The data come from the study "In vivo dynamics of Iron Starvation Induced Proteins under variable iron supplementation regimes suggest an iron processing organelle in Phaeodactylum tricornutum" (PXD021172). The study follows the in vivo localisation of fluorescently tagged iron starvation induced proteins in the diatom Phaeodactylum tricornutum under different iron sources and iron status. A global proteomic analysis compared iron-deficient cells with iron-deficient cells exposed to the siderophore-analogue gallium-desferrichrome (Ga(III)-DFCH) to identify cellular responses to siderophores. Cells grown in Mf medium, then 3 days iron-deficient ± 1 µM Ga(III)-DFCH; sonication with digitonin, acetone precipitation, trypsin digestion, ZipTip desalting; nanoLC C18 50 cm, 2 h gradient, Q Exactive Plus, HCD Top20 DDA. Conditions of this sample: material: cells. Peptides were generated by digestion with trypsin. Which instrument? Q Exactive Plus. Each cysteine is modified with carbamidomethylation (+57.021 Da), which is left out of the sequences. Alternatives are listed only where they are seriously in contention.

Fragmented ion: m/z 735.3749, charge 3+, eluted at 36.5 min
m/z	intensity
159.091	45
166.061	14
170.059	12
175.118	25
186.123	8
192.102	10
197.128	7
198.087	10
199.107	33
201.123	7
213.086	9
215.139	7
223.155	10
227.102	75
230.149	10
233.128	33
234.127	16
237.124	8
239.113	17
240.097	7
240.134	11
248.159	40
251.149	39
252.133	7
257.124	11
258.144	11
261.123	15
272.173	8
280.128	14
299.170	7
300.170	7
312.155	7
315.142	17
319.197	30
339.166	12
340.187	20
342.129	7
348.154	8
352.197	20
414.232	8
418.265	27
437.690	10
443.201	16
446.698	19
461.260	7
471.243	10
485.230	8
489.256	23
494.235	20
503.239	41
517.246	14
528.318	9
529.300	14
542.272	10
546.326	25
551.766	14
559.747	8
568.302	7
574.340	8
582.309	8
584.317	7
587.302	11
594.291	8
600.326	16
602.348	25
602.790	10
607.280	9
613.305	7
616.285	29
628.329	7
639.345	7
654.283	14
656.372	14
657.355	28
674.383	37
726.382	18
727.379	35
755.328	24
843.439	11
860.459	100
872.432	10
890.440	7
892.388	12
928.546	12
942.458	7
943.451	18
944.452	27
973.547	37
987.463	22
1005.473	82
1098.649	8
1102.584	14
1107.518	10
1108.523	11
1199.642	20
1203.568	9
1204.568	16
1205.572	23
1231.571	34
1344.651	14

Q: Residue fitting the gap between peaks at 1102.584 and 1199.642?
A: With a residue mass of 97.053, proline (P) matches the gap of 97.058.

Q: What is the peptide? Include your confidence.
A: IHTHIGSGSDPEIWQQVATK (prob. 99%)

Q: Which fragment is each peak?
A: 248.16 is y(2), 319.20 is y(3), 418.27 is y(4), 546.33 is y(5), 674.38 is y(6), 860.46 is y(7), 973.55 is y(8), 1102.58 is y(9), 1199.64 is y(10), 600.33 is y(10)²⁺, 251.15 is b(2), 352.20 is b(3), 489.26 is b(4), 890.44 is b(9), 1005.47 is b(10), 503.24 is b(10)²⁺, 551.77 is b(11)²⁺, 1231.57 is b(12), 616.29 is b(12)²⁺, 1344.65 is b(13), 943.45 is b(17)²⁺, 230.15 is y(2)-H2O, 201.12 is y(4)-NH3²⁺, 528.32 is y(5)-H2O, 529.30 is y(5)-NH3, 656.37 is y(6)-H2O, 657.36 is y(6)-NH3, 843.44 is y(7)-NH3, 471.24 is b(4)-H2O, 872.43 is b(9)-H2O, 987.46 is b(10)-H2O, 494.24 is b(10)-H2O²⁺, 607.28 is b(12)-H2O²⁺, 223.16 is a(2), 461.26 is a(4), 1203.57 is a(12), 199.11 is PE-CO internal, 213.09 is DP internal, 227.10 is PE internal, 239.11 is HT internal, 240.13 is IGS-H2O internal, 257.12 is QQ internal, 258.14 is IGS internal, 272.17 is IW-CO internal, 299.17 is QVA internal, 300.17 is IW internal, 315.14 is WQ internal, 340.19 is PEI internal, 342.13 is DPE internal, 443.20 is WQQ internal, 542.27 is WQQV internal, 159.09 is imm. W

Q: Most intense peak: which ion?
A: The identity of the m/z 860.459 peak is y(7): the last 7 residues (WQQVATK), charge 1+.